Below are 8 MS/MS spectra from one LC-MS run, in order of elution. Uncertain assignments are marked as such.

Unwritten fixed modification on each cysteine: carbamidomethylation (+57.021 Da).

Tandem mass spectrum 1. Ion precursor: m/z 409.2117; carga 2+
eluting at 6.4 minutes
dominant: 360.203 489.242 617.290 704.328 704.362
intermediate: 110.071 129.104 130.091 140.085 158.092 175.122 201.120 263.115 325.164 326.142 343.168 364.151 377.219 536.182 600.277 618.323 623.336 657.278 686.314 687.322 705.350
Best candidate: ISQEGQR
Posterior probability: 0.99
Alternatives: none found
Assigned peaks:
y1-NH3: 158.092
b2: 201.120
y3-NH3: 343.168
y3: 360.203
y4: 489.242
y5-NH3: 600.277
y5: 617.290
y6-H2O: 686.314
y6: 704.328

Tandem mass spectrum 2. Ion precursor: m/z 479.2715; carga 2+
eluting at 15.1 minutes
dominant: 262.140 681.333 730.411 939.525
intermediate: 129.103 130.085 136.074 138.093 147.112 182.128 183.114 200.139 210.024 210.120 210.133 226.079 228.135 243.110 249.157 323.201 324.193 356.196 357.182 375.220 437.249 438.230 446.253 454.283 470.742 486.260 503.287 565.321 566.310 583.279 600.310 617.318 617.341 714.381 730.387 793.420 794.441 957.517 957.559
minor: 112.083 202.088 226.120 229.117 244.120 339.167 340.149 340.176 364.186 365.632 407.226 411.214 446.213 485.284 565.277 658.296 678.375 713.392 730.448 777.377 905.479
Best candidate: QVLNQIDK
Posterior probability: 0.99
Alternatives: none found
Assigned peaks:
y1-H2O: 129.103
y1-NH3: 130.085
y1: 147.112
a2: 200.139
b2-H2O: 210.120
b2: 228.135
y2: 262.140
b3-NH3: 324.193
y3: 375.220
b4-H2O: 437.249
b4-NH3: 438.230
y4-NH3: 486.260
y4: 503.287
y5-NH3: 600.310
y5: 617.318
y6-NH3: 713.392
y6: 730.411
b7-H2O: 793.420

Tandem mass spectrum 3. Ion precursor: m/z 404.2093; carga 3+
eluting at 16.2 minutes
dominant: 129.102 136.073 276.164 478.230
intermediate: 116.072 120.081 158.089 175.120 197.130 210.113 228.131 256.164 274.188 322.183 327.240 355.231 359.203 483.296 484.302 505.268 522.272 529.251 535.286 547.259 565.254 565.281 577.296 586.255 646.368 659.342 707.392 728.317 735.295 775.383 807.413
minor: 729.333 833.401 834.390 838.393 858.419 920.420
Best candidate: VGVVQYSSDTR
Posterior probability: 0.99
Alternatives: none found
Assigned peaks:
a2: 129.102
Imm-Y: 136.073
y1-NH3: 158.089
y1: 175.120
int VQ: 228.131
b3: 256.164
y2: 276.164
a4: 327.240
b4: 355.231
y4: 478.230
b5: 483.296
y10-H2O++: 547.259
y5: 565.254
y6: 728.317

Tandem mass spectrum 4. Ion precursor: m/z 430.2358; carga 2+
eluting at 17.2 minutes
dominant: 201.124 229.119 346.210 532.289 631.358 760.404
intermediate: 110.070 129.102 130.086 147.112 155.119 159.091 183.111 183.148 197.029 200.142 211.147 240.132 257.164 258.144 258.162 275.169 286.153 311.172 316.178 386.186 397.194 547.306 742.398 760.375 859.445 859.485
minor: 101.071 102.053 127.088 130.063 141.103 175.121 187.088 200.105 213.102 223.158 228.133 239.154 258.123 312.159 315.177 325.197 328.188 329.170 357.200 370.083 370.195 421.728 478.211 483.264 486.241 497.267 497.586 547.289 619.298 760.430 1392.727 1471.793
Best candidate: VEVWAQK
Posterior probability: 0.99
Alternatives: none found
Assigned peaks:
Imm-Q: 101.071
y1-H2O: 129.102
y1-NH3: 130.086
y1: 147.112
Imm-W: 159.091
int AQ: 200.105
a2: 201.124
b2: 229.119
int WA: 258.123
y2-NH3: 258.144
int VW-CO: 258.162
y2: 275.169
int VW: 286.153
y5++: 316.178
b3: 328.188
y3: 346.210
int WAQ: 386.186
parent-NH3++: 421.728
y4: 532.289
y5: 631.358
y6-H2O: 742.398
y6: 760.404

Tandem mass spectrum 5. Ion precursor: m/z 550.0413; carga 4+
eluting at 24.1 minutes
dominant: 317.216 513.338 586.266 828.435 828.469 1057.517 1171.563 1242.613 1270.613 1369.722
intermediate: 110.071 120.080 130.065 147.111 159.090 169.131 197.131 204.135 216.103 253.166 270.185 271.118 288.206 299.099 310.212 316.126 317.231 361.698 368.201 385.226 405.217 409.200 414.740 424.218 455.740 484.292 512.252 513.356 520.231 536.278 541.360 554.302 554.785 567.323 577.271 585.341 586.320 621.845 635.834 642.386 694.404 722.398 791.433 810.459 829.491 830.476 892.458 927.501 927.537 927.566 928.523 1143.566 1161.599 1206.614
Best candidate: LRDVTHSTM[+15.9949]NVVWEPVLGK
Posterior probability: 0.99
Alternatives: none found
Assigned peaks:
Imm-H: 110.071
y1: 147.111
Imm-W: 159.090
int PV: 197.131
y2: 204.135
b2-NH3: 253.166
int VLG: 270.185
int PVL: 310.212
y3: 317.216
b6++: 361.698
b3-NH3: 368.201
b3: 385.226
b7++: 405.217
y7++: 414.740
b11+++: 424.218
b8++: 455.740
b4: 484.292
int VWEP: 512.252
y5: 513.338
b5-H2O: 567.323
b10-H2O++: 577.271
b5: 585.341
y11-NH3++: 635.834
y6: 642.386
a6: 694.404
b6: 722.398
b7-H2O: 791.433
y7-H2O: 810.459
y7: 828.469
b8-H2O: 892.458
y8: 927.537
b9: 1057.517
a10: 1143.566
b10: 1171.563
b11: 1270.613
b12: 1369.722

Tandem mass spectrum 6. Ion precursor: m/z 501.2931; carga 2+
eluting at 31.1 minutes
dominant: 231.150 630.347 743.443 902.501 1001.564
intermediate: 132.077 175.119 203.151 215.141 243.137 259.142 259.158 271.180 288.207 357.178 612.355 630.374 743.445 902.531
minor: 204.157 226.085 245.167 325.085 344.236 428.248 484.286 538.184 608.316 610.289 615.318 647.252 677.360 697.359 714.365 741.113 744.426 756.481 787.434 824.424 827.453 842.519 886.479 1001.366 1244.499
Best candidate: no reliable match

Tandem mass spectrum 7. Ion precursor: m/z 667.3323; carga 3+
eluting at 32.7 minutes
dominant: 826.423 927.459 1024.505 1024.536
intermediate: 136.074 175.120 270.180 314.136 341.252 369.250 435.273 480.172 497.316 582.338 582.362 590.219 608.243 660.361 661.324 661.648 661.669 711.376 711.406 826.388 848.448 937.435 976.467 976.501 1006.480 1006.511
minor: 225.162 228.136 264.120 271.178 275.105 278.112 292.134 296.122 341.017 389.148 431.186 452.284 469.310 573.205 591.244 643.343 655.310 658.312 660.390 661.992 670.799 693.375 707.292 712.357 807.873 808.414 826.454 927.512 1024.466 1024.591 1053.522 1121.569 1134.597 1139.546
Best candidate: VGLVQYNSDPTDEFFLR
Posterior probability: 0.99
Alternatives: none found
Assigned peaks:
Imm-Y: 136.074
y1: 175.120
int VQ: 228.136
b3: 270.180
y2-NH3: 271.178
int YN: 278.112
int DPT-H2O: 296.122
int DPT: 314.136
a4: 341.252
b4: 369.250
y3: 435.273
a5: 469.310
int YNSD: 480.172
b5: 497.316
y4: 582.338
b6-NH3: 643.343
b6: 660.361
parent-H2O+++: 661.324
parent-NH3+++: 661.648
y11++: 670.799
y5-H2O: 693.375
y5: 711.376
y13-NH3++: 807.873
y6-H2O: 808.414
y6: 826.423
y7: 927.459
b9: 976.467
y8-H2O: 1006.511
y8: 1024.505
y9: 1139.546

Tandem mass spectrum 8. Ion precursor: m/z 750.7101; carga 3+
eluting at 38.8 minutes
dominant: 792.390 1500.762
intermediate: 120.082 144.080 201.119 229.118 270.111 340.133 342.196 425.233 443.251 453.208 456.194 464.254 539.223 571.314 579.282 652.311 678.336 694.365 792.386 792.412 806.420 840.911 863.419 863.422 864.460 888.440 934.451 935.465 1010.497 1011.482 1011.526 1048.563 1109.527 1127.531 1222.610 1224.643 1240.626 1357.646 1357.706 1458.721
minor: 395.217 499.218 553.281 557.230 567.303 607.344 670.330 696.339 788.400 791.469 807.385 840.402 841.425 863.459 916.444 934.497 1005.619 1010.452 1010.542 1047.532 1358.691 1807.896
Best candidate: DLLTQPGDWTLFAPTNDAFK
Posterior probability: 0.99
Alternatives: none found
Assigned peaks:
Imm-F: 120.082
b2: 229.118
int PGD: 270.111
b3: 342.196
b4-H2O: 425.233
b4: 443.251
int PTNDA: 499.218
y10-H2O++: 553.281
b5: 571.314
y7: 792.390
b8: 840.402
y8: 863.422
y9: 1010.497
y18++: 1011.482
b10-H2O: 1109.527
b10: 1127.531
b11-H2O: 1222.610
y11: 1224.643
b11: 1240.626
b13: 1458.721
y16: 1807.896

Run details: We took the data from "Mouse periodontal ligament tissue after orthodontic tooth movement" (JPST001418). This one is from Mus musculus. The study profiles the extracellular matrix proteome of mouse molar periodontal ligament and how it changes under mechanical loading. Orthodontic tooth movement was induced with a coil spring for 14 days, the contralateral molar served as control, and the mesial (compression) and distal (tension) sides of the ligament were laser-microdissected and analysed separately. Experimental condition: strain: C57BL/6J; material: periodontal ligament, distal side (tension); treatment: none (contralateral control molar); time: 14 days. Proteolysis: trypsin. Data were collected on TripleTOF 5600.